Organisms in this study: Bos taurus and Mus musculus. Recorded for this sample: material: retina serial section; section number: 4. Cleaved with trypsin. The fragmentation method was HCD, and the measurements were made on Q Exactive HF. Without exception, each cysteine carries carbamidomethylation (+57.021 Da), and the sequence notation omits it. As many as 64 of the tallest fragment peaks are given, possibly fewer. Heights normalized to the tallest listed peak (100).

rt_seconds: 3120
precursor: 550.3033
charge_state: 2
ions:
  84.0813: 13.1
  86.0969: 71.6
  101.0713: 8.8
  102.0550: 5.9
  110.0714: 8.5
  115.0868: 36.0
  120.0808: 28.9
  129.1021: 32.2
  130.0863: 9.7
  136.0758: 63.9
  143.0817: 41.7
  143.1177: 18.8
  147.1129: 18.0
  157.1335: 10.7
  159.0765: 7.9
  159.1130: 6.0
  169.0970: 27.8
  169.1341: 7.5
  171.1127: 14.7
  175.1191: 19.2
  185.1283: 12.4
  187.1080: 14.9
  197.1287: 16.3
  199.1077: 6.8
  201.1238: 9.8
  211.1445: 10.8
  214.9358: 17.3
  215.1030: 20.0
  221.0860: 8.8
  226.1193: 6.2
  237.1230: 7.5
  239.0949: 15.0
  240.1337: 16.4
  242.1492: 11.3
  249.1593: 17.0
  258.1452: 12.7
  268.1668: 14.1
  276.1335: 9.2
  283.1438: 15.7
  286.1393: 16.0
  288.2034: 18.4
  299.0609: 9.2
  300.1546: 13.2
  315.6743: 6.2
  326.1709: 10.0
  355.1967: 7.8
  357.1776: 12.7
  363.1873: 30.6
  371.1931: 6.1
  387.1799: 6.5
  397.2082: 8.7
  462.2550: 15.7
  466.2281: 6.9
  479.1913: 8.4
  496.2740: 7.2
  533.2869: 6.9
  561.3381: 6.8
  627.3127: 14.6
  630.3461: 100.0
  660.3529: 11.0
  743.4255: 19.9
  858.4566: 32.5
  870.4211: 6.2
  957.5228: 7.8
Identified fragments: 147.11 is y1 +K | 363.19 is y3 +SE | 462.26 is y4 +V | 533.29 is y5 +A | 630.35 is y6 +P | 315.67 is y6 2+ | 743.43 is y7 +L | 858.46 is y8 +D | 957.52 is y9 +V | 143.08 is b2 +AA | 242.15 is b3 +V | 357.18 is b4 +D | 129.10 is y1-H2O | 130.09 is y1-NH3 | 258.15 is y2-H2O | 115.09 is a2 | 143.12 is int(AV-CO) | 159.11 is int(VS-CO) | 169.10 is int(PA) | 171.11 is int(AV) | 187.11 is int(VS) | 211.14 is int(LP) | 215.10 is int(VD) | 268.17 is int(PAV) | 286.14 is int(AVD) | 326.17 is int(DLP) | 355.20 is int(PAVS) | 397.21 is int(DLPA) | 84.08 is immonium K-NH3 | 86.10 is immonium L/I | 102.06 is immonium E
Possible peptides:
1. AAVDLPAVSEK, 99%
Modified residues: none
Formula: C48H82N12O17
Monoisotopic mass: 1098.5921 Da
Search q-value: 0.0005
Measured neutral mass: 1098.592 Da